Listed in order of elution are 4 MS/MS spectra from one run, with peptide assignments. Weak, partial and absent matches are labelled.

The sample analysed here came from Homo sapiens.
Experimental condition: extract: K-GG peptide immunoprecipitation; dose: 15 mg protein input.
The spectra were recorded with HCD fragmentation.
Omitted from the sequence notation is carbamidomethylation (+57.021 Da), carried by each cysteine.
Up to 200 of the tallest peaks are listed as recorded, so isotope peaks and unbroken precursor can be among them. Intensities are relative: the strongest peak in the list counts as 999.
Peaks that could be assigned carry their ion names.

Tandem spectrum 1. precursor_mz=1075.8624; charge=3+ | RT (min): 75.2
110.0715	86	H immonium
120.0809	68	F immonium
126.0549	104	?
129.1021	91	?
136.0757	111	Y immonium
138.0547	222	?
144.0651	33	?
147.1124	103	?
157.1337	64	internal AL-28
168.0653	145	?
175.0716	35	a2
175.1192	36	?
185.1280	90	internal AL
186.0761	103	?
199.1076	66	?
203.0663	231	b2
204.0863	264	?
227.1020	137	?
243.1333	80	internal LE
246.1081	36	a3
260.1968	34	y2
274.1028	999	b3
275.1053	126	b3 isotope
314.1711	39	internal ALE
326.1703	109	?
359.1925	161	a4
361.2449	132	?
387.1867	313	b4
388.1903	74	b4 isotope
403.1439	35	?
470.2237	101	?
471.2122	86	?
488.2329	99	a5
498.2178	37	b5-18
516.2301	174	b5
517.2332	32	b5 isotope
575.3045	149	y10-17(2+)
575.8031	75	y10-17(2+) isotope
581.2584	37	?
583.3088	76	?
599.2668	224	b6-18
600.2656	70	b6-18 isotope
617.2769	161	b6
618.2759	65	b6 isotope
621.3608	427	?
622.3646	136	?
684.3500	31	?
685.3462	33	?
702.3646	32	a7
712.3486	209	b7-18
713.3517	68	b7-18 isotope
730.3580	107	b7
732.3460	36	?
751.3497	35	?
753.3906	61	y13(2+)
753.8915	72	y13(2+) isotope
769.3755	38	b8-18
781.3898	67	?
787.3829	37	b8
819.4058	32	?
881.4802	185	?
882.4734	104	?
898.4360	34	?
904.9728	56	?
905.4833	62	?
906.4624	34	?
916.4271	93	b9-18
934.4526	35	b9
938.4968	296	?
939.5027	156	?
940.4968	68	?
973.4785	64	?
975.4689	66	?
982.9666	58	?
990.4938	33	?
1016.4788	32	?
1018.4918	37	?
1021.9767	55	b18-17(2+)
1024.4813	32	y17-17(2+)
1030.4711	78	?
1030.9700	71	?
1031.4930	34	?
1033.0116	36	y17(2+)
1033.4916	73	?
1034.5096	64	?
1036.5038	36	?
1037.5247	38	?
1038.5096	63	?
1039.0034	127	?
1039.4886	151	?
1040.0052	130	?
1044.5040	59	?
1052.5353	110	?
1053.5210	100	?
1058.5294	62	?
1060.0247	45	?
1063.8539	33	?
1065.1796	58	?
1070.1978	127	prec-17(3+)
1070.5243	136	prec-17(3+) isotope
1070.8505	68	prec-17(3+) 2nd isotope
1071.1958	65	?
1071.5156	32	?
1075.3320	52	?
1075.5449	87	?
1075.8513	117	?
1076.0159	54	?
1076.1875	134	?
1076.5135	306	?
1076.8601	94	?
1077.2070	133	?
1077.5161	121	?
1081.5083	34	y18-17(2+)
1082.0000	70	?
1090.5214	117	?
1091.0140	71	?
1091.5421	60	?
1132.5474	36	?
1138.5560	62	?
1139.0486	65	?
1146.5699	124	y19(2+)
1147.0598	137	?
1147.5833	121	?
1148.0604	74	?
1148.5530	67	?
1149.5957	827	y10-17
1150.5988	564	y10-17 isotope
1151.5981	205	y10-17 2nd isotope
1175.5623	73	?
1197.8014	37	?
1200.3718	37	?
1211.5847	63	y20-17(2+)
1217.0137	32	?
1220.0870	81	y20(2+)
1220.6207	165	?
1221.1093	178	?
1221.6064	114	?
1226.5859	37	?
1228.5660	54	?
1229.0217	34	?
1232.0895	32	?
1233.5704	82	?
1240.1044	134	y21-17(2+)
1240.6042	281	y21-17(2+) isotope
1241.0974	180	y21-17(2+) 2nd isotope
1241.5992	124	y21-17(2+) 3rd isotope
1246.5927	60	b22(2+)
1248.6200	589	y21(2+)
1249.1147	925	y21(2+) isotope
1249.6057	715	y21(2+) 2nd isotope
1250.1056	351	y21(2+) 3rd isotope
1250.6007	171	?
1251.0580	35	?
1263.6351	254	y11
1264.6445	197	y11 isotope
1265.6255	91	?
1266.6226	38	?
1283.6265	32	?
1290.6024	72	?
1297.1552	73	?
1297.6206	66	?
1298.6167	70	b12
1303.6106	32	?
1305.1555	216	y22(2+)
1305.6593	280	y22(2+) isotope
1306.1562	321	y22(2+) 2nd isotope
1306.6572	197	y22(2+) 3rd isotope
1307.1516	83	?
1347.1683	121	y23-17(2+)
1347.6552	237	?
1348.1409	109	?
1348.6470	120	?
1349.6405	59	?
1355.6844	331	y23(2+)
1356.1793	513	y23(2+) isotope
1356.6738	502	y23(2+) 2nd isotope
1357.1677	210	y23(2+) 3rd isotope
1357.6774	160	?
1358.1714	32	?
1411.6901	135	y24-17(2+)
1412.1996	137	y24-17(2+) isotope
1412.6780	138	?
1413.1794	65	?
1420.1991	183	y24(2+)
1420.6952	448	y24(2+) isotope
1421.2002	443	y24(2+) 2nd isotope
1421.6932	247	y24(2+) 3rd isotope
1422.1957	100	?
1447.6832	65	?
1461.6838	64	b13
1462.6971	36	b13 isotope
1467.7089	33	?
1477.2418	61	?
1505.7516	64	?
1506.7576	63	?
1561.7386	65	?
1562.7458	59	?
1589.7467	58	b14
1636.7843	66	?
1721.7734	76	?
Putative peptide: SDALETLGFLNHYQMKNPN[Deamidated]GPYPYTLKL [0.70] or SDALETLGFLNHYQMKN[Deamidated]PNGPYPYTLKL [0.15] or something unlisted [0.15]

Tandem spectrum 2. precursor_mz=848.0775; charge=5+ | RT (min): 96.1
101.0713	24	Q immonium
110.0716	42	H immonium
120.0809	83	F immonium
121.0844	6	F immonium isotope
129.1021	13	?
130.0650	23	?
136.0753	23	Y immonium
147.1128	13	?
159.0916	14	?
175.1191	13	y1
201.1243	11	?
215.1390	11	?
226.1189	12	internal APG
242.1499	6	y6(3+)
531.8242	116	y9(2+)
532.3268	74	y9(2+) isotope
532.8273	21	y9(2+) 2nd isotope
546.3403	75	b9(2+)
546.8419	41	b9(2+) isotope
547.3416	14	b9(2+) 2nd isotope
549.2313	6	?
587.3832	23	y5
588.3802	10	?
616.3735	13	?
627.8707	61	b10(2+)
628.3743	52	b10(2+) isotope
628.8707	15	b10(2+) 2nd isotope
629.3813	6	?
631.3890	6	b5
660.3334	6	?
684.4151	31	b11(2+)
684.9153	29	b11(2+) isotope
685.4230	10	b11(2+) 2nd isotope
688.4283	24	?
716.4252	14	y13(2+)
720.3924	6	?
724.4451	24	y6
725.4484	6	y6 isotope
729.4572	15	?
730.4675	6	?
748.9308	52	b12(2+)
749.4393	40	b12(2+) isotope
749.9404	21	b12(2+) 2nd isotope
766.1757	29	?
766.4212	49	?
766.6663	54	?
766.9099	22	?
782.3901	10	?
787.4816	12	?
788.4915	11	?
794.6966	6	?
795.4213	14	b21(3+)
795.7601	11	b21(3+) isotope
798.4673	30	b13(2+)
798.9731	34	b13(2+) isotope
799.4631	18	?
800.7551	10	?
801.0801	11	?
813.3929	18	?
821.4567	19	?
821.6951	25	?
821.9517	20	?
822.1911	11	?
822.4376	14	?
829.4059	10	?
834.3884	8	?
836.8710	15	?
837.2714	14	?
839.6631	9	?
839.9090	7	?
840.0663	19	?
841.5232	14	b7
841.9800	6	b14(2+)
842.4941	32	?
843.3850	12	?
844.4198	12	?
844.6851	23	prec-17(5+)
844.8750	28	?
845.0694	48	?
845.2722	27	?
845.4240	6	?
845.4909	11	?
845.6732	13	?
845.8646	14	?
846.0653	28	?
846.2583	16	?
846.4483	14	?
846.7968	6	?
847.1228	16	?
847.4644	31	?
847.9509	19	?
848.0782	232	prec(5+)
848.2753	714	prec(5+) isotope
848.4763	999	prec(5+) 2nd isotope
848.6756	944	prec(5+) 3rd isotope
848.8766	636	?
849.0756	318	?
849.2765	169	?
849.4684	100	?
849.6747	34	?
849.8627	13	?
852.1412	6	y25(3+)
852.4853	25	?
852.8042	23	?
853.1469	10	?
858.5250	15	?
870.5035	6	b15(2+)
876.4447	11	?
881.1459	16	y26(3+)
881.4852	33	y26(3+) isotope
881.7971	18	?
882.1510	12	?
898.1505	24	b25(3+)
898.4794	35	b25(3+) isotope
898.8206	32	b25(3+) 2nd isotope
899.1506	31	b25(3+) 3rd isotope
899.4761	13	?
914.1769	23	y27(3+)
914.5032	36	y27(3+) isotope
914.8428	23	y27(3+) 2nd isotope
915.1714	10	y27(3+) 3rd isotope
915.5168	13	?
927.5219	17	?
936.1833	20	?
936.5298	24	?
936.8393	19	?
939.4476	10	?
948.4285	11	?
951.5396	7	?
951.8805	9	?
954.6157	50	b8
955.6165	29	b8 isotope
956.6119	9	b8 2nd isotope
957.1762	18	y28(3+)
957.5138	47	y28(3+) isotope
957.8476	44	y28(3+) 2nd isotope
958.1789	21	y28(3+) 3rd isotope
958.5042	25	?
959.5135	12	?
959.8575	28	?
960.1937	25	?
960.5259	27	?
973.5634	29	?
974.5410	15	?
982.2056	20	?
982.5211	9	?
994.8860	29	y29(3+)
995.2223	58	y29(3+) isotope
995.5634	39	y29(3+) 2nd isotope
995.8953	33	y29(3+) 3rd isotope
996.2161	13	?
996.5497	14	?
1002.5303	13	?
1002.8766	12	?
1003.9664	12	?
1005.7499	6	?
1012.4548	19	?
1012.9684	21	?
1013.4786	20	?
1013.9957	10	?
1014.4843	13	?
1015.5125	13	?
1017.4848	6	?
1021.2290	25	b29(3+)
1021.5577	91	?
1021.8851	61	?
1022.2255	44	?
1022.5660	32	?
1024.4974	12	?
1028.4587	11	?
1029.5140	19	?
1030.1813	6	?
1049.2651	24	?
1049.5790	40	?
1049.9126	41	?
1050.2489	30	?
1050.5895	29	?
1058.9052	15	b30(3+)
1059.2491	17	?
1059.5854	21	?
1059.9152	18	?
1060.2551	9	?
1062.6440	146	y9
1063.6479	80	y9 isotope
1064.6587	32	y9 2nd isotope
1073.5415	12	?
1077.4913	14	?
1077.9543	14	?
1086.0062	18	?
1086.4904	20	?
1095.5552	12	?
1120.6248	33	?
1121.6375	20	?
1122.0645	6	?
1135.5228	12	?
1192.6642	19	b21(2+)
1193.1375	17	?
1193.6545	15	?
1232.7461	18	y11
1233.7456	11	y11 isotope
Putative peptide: RLFTLPLLHYLEVSGCGSLRAPGPGLAQGLPQLHSLVLR [0.90]
Error: -0.2 ppm

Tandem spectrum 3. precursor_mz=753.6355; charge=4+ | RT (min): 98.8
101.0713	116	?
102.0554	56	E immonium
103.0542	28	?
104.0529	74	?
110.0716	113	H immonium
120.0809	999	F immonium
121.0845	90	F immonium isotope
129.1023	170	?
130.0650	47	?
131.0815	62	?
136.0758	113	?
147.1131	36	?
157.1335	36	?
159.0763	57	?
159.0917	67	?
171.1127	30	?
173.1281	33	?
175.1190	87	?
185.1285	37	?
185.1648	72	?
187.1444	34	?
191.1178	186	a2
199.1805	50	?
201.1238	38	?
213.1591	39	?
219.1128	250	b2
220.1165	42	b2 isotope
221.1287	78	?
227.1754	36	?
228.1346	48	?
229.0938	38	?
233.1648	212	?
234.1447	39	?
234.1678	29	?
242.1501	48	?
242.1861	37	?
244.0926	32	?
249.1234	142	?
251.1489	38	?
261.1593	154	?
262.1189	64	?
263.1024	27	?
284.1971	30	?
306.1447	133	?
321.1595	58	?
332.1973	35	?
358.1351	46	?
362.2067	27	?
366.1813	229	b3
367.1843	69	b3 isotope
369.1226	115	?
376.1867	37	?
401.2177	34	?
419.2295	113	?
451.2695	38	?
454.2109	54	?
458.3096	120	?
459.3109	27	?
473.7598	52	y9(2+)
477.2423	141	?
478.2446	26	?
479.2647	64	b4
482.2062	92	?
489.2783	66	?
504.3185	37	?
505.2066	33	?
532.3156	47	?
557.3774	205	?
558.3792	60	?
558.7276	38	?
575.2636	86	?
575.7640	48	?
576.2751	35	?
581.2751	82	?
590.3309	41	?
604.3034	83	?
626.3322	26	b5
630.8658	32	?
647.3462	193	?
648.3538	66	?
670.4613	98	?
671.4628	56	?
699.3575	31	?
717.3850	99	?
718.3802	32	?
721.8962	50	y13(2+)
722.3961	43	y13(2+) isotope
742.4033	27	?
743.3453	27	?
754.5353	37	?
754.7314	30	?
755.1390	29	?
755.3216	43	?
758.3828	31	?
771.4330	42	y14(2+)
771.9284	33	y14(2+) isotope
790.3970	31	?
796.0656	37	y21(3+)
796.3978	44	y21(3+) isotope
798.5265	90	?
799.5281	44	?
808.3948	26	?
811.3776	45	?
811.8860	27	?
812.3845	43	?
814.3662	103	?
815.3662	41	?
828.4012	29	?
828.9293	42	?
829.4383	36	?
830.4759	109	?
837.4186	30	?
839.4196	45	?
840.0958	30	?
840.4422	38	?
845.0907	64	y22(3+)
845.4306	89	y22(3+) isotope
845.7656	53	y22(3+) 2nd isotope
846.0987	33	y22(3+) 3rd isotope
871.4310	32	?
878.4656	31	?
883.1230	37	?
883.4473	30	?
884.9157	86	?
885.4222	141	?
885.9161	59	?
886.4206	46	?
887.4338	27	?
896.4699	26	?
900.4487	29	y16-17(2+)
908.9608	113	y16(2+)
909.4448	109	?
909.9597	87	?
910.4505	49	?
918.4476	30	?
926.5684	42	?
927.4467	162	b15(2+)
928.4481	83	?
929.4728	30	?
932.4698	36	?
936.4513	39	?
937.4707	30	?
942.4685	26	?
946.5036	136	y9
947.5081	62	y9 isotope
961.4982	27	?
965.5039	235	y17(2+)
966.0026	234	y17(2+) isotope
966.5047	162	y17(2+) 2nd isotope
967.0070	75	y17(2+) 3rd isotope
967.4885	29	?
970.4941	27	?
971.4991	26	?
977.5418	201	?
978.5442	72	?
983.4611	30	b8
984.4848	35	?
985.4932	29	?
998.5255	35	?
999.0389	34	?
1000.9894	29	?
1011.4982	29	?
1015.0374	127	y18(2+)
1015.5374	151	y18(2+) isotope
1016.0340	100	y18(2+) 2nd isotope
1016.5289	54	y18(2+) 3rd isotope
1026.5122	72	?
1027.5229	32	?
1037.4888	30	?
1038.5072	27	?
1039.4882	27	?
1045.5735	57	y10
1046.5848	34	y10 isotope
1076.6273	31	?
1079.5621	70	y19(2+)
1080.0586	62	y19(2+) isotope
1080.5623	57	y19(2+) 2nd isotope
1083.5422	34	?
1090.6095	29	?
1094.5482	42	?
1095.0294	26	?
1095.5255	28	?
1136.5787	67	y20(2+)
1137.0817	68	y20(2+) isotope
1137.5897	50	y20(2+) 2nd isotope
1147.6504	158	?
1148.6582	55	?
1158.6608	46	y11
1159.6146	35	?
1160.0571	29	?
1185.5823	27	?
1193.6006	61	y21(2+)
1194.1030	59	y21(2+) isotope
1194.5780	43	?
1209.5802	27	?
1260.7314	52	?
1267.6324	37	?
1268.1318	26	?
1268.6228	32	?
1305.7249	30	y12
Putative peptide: FAFLFNNEVLCDVHFLVGKGLSSQ[Deamidated]RI [0.90]
Error: -8.2 ppm

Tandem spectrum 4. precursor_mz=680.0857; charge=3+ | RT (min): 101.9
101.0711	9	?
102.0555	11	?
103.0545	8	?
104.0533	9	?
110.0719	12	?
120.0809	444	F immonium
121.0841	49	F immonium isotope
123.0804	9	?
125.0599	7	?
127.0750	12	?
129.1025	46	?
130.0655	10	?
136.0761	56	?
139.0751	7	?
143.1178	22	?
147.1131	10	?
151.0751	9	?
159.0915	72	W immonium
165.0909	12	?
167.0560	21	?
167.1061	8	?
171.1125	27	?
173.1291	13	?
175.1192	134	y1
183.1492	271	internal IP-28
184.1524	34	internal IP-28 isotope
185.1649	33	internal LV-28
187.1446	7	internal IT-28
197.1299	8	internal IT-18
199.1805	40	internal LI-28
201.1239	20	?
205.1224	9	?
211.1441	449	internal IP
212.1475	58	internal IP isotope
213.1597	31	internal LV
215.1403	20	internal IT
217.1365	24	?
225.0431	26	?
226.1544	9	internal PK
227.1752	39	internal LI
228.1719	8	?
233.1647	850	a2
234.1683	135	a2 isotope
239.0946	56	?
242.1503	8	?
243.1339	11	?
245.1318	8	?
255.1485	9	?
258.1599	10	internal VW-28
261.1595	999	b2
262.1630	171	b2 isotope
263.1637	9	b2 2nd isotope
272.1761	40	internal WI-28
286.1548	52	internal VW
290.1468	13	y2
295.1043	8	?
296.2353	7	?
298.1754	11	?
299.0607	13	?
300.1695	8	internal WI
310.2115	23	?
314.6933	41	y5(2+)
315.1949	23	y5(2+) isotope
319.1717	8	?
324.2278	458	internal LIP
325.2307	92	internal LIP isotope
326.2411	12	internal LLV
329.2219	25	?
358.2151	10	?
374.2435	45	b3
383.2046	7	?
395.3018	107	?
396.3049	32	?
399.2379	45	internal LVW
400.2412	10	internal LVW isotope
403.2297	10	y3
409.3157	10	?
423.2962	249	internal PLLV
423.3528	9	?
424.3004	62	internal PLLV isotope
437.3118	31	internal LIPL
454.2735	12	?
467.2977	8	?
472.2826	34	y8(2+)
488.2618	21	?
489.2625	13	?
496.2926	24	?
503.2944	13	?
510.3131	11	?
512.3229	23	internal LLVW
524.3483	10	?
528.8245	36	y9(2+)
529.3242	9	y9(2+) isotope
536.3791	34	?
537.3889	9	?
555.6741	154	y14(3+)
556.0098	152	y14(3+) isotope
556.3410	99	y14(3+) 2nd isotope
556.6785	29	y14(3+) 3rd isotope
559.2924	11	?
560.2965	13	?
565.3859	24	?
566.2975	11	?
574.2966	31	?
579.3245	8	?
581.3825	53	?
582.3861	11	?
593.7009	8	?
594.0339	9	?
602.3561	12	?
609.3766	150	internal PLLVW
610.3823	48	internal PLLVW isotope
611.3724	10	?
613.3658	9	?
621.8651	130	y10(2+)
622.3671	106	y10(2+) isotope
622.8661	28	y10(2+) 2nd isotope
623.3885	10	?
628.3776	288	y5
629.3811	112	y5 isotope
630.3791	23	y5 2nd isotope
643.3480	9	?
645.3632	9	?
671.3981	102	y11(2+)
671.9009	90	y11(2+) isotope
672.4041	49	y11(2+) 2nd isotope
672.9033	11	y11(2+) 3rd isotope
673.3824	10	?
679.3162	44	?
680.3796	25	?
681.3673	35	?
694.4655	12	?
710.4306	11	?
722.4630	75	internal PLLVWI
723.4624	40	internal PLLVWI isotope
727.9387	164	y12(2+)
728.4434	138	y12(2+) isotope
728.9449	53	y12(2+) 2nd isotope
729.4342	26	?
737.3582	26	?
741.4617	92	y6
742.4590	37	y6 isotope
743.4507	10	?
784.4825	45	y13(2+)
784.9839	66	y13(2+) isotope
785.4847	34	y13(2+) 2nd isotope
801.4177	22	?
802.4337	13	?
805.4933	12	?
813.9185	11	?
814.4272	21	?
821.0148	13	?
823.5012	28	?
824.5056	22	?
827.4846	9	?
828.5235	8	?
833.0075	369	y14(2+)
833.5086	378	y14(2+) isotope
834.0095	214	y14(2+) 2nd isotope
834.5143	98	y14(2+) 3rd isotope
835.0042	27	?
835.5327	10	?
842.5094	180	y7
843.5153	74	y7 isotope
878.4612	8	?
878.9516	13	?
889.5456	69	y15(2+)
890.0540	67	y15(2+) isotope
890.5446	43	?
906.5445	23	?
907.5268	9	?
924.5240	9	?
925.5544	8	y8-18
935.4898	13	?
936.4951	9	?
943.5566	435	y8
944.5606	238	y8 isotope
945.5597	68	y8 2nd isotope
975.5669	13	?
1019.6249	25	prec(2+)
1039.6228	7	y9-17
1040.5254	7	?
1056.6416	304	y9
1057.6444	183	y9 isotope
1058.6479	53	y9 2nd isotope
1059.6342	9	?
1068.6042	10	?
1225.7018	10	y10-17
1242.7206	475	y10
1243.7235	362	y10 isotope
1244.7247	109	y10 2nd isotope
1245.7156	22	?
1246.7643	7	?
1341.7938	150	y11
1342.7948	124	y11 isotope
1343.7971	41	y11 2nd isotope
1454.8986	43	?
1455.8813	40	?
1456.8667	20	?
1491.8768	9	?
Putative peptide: FLIPLLVWITTLPKIDR [0.99]
Error: -1.9 ppm